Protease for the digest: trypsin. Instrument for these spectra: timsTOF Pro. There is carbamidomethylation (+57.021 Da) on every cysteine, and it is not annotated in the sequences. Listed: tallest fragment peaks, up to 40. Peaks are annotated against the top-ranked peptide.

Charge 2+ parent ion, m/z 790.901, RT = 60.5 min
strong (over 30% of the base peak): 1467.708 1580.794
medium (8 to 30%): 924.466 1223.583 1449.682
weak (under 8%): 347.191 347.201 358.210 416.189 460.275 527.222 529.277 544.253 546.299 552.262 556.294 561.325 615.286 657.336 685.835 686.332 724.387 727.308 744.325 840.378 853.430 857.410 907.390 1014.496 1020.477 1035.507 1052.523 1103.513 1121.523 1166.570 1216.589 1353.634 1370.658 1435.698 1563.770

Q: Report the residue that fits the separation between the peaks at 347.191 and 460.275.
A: Gap of 113.084 observed, consistent with residue mass 113.084 for leucine or isoleucine (L/I).

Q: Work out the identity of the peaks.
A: 347.191 (y3) | 460.275 (y4) | 561.325 (y5) | 724.387 (y6) | 853.430 (y7) | 924.466 (y8) | 1052.523 (y9) | 1166.570 (y10) | 1223.583 (y11) | 1370.658 (y12) | 685.835 (y12²⁺) | 1467.708 (y13) | 358.210 (b3) | 529.277 (b5) | 657.336 (b6) | 857.410 (b8) | 1020.477 (b9) | 1121.523 (b10) | 1035.507 (y9-NH3) | 1353.634 (y12-NH3) | 840.378 (b8-NH3) | 1103.513 (b10-H2O) | 1216.589 (b11-H2O) | 1580.794 (prec) | 416.189 (internal PFGN) | 544.253 (internal PFGNQ) | 615.286 (internal PFGNQA) | 686.332 (y12²⁺ isotope)

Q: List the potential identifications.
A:
1. LPFGNQAEYTLEAK: 99%

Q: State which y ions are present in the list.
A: y3, y4, y5, y6, y7, y8, y9, y10, y11, y12 and y13.

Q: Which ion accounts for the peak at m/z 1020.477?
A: Ion b9 is the peak at m/z 1020.477: the first 9 residues (LPFGNQAEY), charge 1+.

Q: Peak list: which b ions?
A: b3, b5, b6, b8, b9 and b10.

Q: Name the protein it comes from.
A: Complement C5 isoform X1 (c5, A0A1S3PRG9, Salmo salar), residues 446 to 459; the same sequence is also encoded elsewhere (other genes: 1).